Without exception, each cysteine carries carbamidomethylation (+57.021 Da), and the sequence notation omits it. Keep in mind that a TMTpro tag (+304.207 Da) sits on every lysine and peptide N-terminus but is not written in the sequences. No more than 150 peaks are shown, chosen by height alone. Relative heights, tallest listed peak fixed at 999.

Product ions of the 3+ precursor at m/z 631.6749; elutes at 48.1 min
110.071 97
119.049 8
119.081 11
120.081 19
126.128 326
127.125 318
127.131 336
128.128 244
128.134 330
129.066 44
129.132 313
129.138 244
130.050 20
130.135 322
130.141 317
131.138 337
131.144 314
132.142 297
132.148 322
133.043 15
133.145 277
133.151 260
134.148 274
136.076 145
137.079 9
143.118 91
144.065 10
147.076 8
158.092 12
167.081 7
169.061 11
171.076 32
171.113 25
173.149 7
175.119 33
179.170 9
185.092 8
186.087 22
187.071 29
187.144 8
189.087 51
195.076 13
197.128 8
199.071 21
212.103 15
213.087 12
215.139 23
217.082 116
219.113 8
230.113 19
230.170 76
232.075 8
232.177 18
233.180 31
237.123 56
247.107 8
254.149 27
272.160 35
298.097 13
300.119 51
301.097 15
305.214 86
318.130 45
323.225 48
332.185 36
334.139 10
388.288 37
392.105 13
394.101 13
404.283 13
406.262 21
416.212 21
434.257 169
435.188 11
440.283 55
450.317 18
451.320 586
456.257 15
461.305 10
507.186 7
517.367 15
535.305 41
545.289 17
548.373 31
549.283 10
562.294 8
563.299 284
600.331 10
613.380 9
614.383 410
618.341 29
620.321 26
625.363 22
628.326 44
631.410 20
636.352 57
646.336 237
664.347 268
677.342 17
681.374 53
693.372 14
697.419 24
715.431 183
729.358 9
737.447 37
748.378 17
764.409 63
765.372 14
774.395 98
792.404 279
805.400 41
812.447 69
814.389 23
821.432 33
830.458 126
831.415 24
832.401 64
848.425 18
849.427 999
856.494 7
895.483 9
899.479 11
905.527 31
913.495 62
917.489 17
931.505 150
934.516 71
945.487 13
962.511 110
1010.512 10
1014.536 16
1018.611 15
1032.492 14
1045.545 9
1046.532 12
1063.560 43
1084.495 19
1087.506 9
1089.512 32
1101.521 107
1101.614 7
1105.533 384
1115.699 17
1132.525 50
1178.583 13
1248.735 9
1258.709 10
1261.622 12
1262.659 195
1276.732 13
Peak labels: y(1) 451.320, y(2) 614.383, y(3) 715.431, y(4) 830.458, y(5) 931.505, y(7) 1101.614, b(1) 434.257, b(2) 563.299, b(3) 664.347, b(4) 792.404, b(5) 849.427, b(6) 962.511, b(7) 1063.560, b(8) 1178.583, y(3)-H2O 697.419, y(4)-H2O 812.447, y(5)-H2O 913.495, b(2)-H2O 545.289, b(3)-H2O 646.336, b(4)-H2O 774.395, b(5)-H2O 831.415, b(5)-NH3 832.401, b(6)-NH3 945.487, b(7)-H2O 1045.545, b(7)-NH3 1046.532, b(9)-H2O 1261.622, a(1) 406.262, a(2) 535.305, a(3) 636.352, a(4) 764.409, a(5) 821.432, a(6) 934.516, int. GI-CO 143.118, int. QG-CO 158.092, int. GI 171.113, int. QG 186.087, int. IT-CO 187.144, int. TD-CO 189.087, int. IT-H2O 197.128, int. TD-H2O 199.071, int. TQ-H2O 212.103, int. IT 215.139, int. TD 217.082, int. TQ 230.113, int. GIT-H2O 254.149, int. GIT 272.160, int. TDT-H2O 300.119, int. TDT 318.130, immonium Y 136.076, tag ion 305.214, tag reporter 126.128, tag reporter 127.125, tag reporter 127.131, tag reporter 128.128, tag reporter 128.134, tag reporter 129.132, tag reporter 129.138, tag reporter 130.135, tag reporter 130.141, tag reporter 131.138, tag reporter 131.144, tag reporter 132.142, tag reporter 132.148, tag reporter 133.145, tag reporter 133.151, tag reporter 134.148, immonium Y isotope 137.079
Top candidate: EETQGITDTYK
Confidence in the match: 0.99
Lower-ranked matches: none
Mods: only the fixed ones
Elemental formula: C70[13C]14H135N15[15N]4O29
Calculated mass: 1892.0024 Da
Mass error: +0.2 ppm
Cleavages seen: 10 of 10
Organism: Rattus norvegicus
Precursor neutral mass: 1892.003 Da

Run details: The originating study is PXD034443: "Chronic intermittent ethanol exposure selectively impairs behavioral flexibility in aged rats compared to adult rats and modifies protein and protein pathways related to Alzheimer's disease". This sample is of Rattus norvegicus origin. Conditions of this sample: material: hippocampus; time: young adult (8 weeks old at start); tmt mix: ethanol gavage and water gavage rats; fraction: 15. Digest: trypsin. Spectra were acquired on Q Exactive HF.